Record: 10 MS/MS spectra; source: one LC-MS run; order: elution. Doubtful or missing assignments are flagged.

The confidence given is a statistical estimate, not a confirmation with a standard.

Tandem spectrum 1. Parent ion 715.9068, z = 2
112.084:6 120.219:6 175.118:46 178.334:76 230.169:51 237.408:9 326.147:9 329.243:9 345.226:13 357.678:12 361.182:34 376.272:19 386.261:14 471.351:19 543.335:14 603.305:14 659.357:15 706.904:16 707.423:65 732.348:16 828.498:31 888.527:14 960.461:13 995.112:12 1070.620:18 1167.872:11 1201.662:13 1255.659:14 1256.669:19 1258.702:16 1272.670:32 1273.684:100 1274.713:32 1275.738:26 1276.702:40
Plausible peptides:
#1 LK(tmt)VEELEGER, 99%
Explained peaks: 175.118 y(1); 230.169 cleaved tag; 357.678 y(6)-H2O 2+; 361.182 y(3); 471.351 b(2); 603.305 y(5); 659.357 y(9) 2+; 706.904 parent-H2O 2+; 732.348 y(6); 828.498 b(5); 960.461 y(8); 1070.620 b(7); 1256.669 b(9)

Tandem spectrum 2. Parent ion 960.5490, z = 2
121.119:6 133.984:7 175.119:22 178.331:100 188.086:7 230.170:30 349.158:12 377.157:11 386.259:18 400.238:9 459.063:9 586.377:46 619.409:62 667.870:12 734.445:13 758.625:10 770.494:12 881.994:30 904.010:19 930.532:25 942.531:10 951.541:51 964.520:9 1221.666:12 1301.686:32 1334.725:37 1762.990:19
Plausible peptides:
#1 IK(tmt)DIAWTEDSK(tmt)R, 99%
Explained peaks: 175.119 y(1); 230.170 cleaved tag; 586.377 b(3); 619.409 y(3); 667.870 y(9) 2+; 734.445 y(4); 770.494 b(5); 904.010 y(11) 2+; 951.541 parent-H2O 2+; 964.520 y(6); 1221.666 y(8); 1301.686 b(9); 1334.725 y(9)

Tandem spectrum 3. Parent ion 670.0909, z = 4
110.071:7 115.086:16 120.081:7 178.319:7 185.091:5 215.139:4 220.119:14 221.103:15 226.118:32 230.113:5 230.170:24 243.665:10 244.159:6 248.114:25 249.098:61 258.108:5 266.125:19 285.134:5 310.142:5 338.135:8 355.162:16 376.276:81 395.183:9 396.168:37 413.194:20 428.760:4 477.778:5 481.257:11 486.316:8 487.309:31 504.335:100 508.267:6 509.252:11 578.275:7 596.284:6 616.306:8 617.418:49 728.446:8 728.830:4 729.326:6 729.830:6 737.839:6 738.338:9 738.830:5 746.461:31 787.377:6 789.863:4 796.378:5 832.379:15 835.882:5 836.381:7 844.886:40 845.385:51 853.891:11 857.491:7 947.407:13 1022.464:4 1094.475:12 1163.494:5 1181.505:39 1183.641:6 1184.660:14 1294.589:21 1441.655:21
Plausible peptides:
#1 QHFISFDTDRSGTVDPQELQK(tmt), 90%
Explained peaks: 110.071 Imm-H; 120.081 Imm-F; 226.118 PQ internal; 230.113 QE-CO internal; 230.170 cleaved tag; 244.159 y(2)-NH3 2+; 248.114 b(2)-H2O; 249.098 b(2)-NH3; 258.108 QE internal; 266.125 b(2); 285.134 HF internal; 355.162 PQE internal; 376.276 y(1); 395.183 b(3)-H2O; 396.168 b(3)-NH3; 413.194 b(3); 428.760 y(5)-H2O 2+; 477.778 y(6)-NH3 2+; 487.309 y(2)-NH3; 504.335 y(2); 508.267 b(4)-H2O; 509.252 b(4)-NH3; 596.284 b(5)-NH3; 617.418 y(3); 728.446 y(4)-H2O; 737.839 b(13)-H2O 2+; 738.338 b(13)-NH3 2+; 746.461 y(4); 787.377 b(14)-H2O 2+; 796.378 b(14) 2+; 844.886 b(15)-H2O 2+; 845.385 b(15)-NH3 2+; 853.891 b(15) 2+; 857.491 y(5)-NH3; 1022.464 b(18)-NH3 2+

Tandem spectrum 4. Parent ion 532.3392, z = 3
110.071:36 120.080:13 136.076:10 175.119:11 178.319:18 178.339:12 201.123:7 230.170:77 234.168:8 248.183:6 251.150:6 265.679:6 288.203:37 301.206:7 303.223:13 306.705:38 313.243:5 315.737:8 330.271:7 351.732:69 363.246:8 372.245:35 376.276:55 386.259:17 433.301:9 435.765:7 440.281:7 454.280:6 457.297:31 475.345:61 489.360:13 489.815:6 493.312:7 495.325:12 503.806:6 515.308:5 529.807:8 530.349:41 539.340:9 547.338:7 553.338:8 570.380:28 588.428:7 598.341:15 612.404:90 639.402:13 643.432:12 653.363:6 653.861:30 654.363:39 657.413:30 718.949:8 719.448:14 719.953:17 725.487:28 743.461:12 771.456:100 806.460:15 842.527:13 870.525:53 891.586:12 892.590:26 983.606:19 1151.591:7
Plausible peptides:
#1 (tmt)-GVALSNVIHK(tmt)V, 99%
Explained peaks: 110.071 Imm-H; 201.123 LS internal; 230.170 cleaved tag; 251.150 IH internal; 306.705 y(3) 2+; 363.246 y(4) 2+; 386.259 b(2); 457.297 b(3); 475.345 y(2); 495.325 HK(tmt) internal; 570.380 b(4); 612.404 y(3); 639.402 b(5)-H2O; 657.413 b(5); 725.487 y(4); 743.461 a(6); 771.456 b(6); 842.527 a(7); 870.525 b(7); 983.606 b(8)

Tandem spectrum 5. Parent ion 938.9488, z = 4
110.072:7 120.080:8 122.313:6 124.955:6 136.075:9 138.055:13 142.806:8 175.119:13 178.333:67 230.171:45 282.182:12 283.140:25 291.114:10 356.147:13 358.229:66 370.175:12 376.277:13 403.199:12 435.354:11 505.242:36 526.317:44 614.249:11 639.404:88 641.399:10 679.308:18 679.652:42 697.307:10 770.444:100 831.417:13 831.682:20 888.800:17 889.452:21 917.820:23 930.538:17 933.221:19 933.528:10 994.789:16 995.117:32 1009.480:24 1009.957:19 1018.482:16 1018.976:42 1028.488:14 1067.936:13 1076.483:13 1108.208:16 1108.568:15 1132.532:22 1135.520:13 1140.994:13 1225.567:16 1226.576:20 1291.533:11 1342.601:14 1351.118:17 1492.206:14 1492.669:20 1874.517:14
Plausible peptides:
#1 (tmt)-QPAIMPGQSYGLEDGSC(cam)SYK(tmt)DFSESRNNR picked at isotope +1, 45%
#2 (tmt)-QPAIMPGQ(deam)SYGLEDGSC(cam)SYK(tmt)DFSESRNNR, 20%
Explained peaks for the first candidate: 120.080 Imm-F; 136.075 Imm-Y; 175.119 y(1); 230.171 cleaved tag; 282.182 PAI internal; 283.140 PGQ internal; 358.229 b(1); 370.175 PGQS internal; 403.199 y(3); 505.242 y(8) 2+; 526.317 b(3); 639.404 b(4); 770.444 b(5); 994.789 y(24) 3+; 995.117 y(24) 3+ isotope; 1009.480 y(8); 1009.957 y(15)-NH3 2+; 1018.482 y(15) 2+; 1018.976 y(15) 2+ isotope; 1225.567 y(19) 2+

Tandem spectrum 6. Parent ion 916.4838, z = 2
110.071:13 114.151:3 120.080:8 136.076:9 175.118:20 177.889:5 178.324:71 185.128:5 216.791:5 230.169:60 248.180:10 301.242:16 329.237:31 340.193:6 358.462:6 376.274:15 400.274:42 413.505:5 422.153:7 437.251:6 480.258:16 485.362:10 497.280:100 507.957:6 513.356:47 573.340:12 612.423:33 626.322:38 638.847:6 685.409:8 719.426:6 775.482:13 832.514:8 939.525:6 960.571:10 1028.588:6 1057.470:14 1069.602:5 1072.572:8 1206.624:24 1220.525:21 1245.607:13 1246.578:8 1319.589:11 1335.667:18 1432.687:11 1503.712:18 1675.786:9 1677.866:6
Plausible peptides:
#1 (tmt)-VALVYGQMN(deam)EPPGAR, 99%
Explained peaks: 136.076 Imm-Y; 175.118 y(1); 185.128 AL internal; 230.169 cleaved tag; 301.242 a(1); 329.237 b(1); 400.274 b(2); 480.258 y(5)-NH3; 485.362 a(3); 497.280 y(5); 513.356 b(3); 612.423 b(4); 626.322 y(6); 775.482 b(5); 832.514 b(6); 960.571 b(7); 1057.470 y(10); 1206.624 b(9); 1220.525 y(11); 1319.589 y(12); 1335.667 b(10); 1432.687 y(13); 1503.712 y(14)

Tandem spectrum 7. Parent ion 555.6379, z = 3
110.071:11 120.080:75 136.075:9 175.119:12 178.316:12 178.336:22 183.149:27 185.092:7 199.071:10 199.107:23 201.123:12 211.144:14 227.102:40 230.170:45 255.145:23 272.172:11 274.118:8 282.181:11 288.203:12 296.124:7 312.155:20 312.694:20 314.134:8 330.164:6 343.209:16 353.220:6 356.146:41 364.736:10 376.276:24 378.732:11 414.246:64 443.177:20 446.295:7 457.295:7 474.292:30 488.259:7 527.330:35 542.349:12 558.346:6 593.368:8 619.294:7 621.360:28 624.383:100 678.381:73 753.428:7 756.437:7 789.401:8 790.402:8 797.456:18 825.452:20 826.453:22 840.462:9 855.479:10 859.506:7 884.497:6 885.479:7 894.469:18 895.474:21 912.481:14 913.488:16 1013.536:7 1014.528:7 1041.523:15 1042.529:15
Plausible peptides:
#1 (tmt)-PFFGFSEPLAAPR, 99%
Explained peaks: 120.080 Imm-F; 175.119 y(1); 183.149 PL-CO internal; 199.107 EP-CO internal; 211.144 PL internal; 227.102 EP internal; 230.170 cleaved tag; 255.145 y(2)-NH3; 272.172 y(2); 282.181 PLA internal; 296.124 SEP-H2O internal; 312.694 y(6) 2+; 314.134 SEP internal; 343.209 y(3); 353.220 PLAA internal; 414.246 y(4); 446.295 a(2); 474.292 b(2); 527.330 y(5); 593.368 a(3); 621.360 b(3); 624.383 y(6); 678.381 b(4); 753.428 y(7); 797.456 a(5); 825.452 b(5); 826.453 b(5) isotope; 840.462 y(8); 894.469 b(6)-H2O; 912.481 b(6); 913.488 b(6) isotope; 1013.536 a(7); 1041.523 b(7); 1042.529 b(7) isotope

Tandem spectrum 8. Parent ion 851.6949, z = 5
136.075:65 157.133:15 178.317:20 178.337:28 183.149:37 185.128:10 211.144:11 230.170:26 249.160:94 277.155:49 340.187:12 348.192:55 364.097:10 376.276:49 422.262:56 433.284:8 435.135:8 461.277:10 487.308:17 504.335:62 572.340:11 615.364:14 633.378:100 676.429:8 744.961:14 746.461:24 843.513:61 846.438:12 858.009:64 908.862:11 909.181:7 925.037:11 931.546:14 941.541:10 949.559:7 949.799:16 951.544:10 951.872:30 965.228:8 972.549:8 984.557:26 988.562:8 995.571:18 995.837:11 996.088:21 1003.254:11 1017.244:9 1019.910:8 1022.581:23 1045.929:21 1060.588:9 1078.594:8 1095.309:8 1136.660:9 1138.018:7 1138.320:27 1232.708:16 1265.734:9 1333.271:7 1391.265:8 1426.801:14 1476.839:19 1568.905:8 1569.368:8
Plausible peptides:
#1 YIAIVSTTVETK(tmt)EPEK(tmt)EIRPALELLEPIEQK(tmt), 90%
Explained peaks: 136.075 Imm-Y; 157.133 IA-CO internal; 183.149 PI-CO internal; 185.128 IA internal; 211.144 PI internal; 230.170 cleaved tag; 249.160 a(2); 277.155 b(2); 340.187 LEP internal; 348.192 b(3); 376.276 y(1); 422.262 y(5) 2+; 433.284 a(4); 461.277 b(4); 487.308 y(2)-NH3; 504.335 y(2); 615.364 y(3)-H2O; 633.378 y(3); 746.461 y(4); 843.513 y(5); 972.549 y(6); 995.571 y(15)-NH3 2+

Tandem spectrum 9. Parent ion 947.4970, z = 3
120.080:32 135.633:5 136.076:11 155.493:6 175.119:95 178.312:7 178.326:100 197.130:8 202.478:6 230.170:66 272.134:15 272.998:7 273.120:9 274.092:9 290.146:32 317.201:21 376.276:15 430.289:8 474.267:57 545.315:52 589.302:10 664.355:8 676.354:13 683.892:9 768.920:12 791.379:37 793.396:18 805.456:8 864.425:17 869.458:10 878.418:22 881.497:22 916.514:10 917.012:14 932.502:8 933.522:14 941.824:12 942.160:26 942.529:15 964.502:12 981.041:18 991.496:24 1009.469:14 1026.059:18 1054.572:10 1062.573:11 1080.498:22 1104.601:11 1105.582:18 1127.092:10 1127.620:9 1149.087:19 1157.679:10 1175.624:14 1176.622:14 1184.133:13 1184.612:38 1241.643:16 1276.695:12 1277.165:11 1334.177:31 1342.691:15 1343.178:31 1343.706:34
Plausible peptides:
#1 (tmt)-SLDMDSIIAEVK(tmt)AQYEDIAN(deam)R, 99%
Explained peaks: 136.076 Imm-Y; 175.119 y(1); 230.170 cleaved tag; 272.134 y(2)-H2O; 273.120 y(2)-NH3; 290.146 y(2); 317.201 b(1); 430.289 b(2); 474.267 y(4); 545.315 b(3); 589.302 y(5); 676.354 b(4); 768.920 y(11) 2+; 791.379 b(5); 878.418 b(6); 916.514 b(13) 2+; 917.012 b(13) 2+ isotope; 941.824 parent-NH3 3+; 942.160 parent-NH3 3+ isotope; 991.496 b(7); 1009.469 y(8); 1080.498 y(9); 1104.601 b(8); 1175.624 b(9); 1176.622 b(9) isotope; 1184.133 b(17) 2+

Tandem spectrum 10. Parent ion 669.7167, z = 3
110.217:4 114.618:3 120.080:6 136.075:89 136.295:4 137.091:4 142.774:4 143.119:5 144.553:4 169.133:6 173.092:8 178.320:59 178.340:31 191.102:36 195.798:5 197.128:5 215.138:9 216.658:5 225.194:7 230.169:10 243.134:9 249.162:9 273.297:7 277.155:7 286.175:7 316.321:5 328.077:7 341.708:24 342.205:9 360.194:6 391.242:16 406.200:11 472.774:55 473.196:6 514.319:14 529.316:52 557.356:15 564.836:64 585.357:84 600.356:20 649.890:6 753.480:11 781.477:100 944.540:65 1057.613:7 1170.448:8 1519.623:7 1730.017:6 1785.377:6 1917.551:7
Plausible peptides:
#1 (tmt)-VGAGAPVYLAAVLEYLTA, 90%
Explained peaks: 136.075 Imm-Y; 169.133 PV-CO internal; 173.092 y(2)-H2O; 191.102 y(2); 197.128 PV internal; 215.138 LT internal; 230.169 cleaved tag; 243.134 LE internal; 249.162 YL-CO internal; 277.155 YL internal; 286.175 y(3)-H2O; 342.205 VLE internal; 360.194 PVY internal; 406.200 LEY internal; 514.319 b(4); 585.357 b(5); 753.480 a(7); 781.477 b(7); 944.540 b(8)

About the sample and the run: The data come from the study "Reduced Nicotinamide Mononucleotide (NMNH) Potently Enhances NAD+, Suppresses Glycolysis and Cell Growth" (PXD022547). The sample was prepared from Homo sapiens. The study tests whether reduced nicotinamide mononucleotide (NMNH) raises NAD+ and NADH more strongly than NMN and how it affects glycolysis, the TCA cycle and cell growth. Proteomics of human cultured cells treated with NMNH or control used TMT sixplex labelling, so each run holds a mix of conditions, apparently split into HPLC fractions. The sample: material: cultured cells. Proteins were proteolysed with trypsin. The peptide ions were fragmented by HCD; the mass spectrometer was Orbitrap Fusion Lumos.